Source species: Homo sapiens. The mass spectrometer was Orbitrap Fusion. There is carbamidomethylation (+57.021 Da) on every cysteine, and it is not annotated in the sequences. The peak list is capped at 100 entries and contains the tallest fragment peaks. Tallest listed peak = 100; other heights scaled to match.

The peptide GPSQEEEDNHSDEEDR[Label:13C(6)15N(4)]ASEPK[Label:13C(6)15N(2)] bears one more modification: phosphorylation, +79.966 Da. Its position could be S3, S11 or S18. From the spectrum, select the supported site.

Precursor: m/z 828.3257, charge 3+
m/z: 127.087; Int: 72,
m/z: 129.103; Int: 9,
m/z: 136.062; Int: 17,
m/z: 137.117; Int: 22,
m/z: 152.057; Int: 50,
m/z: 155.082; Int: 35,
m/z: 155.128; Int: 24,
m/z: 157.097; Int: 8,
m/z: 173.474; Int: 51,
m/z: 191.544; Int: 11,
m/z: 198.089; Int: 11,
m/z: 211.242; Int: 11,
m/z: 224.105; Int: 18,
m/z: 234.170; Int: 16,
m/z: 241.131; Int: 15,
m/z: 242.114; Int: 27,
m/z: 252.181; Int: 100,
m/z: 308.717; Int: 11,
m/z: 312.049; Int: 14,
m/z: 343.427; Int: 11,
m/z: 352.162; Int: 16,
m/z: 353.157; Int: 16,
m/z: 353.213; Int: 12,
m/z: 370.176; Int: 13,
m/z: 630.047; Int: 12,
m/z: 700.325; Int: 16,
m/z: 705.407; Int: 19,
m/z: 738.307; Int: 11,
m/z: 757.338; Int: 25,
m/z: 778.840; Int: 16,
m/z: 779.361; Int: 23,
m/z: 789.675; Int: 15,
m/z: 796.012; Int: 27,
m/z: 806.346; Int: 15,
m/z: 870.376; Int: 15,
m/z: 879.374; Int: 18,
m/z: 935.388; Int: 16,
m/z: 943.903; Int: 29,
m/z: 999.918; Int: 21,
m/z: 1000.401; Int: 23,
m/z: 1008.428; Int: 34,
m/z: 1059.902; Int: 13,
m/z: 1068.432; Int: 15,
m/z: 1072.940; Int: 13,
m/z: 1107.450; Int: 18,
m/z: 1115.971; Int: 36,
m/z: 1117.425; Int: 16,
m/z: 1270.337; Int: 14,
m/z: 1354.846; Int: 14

S11 accounts for y6^2 at 353.213 and y6 at 705.407, which S18 cannot do. When tested against b3 at 242.114 and b4 at 370.176, the placement at S11 holds and the placement at S3 does not. The site is S11, that is, GPSQEEEDNHS[Phospho]DEEDR[Label:13C(6)15N(4)]ASEPK[Label:13C(6)15N(2)].

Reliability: 0.95
Assignments:
- a2, 127.087
- y1-H2O, 137.117
- b2, 155.082
- y1, 155.128
- b3-H2O, 224.105
- y2-H2O, 234.170
- b3, 242.114
- y2, 252.181
- b4-H2O, 352.162
- y6^2, 353.213
- b4, 370.176
- y12-H3PO4^2, 700.325
- y6, 705.407
- y13-H3PO4^2, 757.338
- y15-H3PO4^2, 879.374
- y16-H3PO4^2, 943.903
- y17-H3PO4^2, 1008.428